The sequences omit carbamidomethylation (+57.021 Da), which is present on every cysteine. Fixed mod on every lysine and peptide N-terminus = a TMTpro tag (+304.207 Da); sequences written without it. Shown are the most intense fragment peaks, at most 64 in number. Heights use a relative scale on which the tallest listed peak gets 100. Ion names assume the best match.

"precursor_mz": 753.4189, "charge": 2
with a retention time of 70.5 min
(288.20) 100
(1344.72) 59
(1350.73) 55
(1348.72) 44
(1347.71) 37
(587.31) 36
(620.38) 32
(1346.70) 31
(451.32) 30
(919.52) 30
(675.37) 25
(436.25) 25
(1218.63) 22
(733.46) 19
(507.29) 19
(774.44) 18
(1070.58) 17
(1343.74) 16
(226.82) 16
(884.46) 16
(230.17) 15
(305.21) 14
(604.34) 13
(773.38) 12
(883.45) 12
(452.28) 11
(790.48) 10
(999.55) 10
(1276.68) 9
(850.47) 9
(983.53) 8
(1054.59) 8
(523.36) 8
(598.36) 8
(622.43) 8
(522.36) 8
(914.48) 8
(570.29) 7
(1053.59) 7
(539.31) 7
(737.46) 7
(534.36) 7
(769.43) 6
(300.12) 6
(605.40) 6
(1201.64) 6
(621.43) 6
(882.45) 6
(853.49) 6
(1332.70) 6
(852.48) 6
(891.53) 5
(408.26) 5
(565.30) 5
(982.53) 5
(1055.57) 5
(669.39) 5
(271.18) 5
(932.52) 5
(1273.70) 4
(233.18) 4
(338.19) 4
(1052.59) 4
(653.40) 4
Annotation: 288.20: y_2 +LR, 587.31: y_5 +PSD, 773.38: y_7 +GE, 999.55: y_9 +LI, 1070.58: y_10 +A, 436.25: b_1 +M, 507.29: b_2 +A, 620.38: b_3 +L, 733.46: b_4 +I, 790.48: b_5 +G, 919.52: b_6 +E, 1218.63: b_9 +PSD, 271.18: y_2-NH3, 570.29: y_5-NH3, 982.53: y_9-NH3, 408.26: a_1, 891.53: a_6, 300.12: PSD internal, 305.21: whole tag
Rank 1: MALIGEPSDLR
Match confidence: 99%
Modifications: only the fixed ones
Error: -0.8 ppm
Share of listed intensity explained: 39%
Bond coverage: 7 of 10
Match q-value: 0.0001
Neutral mass: 1504.823 Da
Residues whose order the peaks leave open: P7-D9, L10-R11
Probably co-isolated: NGQAVGTNTIGSSEACMLGGMAM[+15.9949]K [z=4] - 451.32: y_1, 598.36: y_2, 604.34: b_3, 669.39: y_3, 675.37: b_4, 774.44: b_5, 914.48: y_6

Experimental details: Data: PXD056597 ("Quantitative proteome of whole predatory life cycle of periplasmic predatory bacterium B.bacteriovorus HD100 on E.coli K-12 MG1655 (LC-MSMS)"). The sample analysed here came from Bdellovibrio bacteriovorus HD100. Experimental condition: strain: HD100 and K-12 MG1655; material: cell pellet; genotype: wild type; medium: Ca/HEPES buffer. Proteins were digested with trypsin. The data come from Orbitrap Fusion Lumos.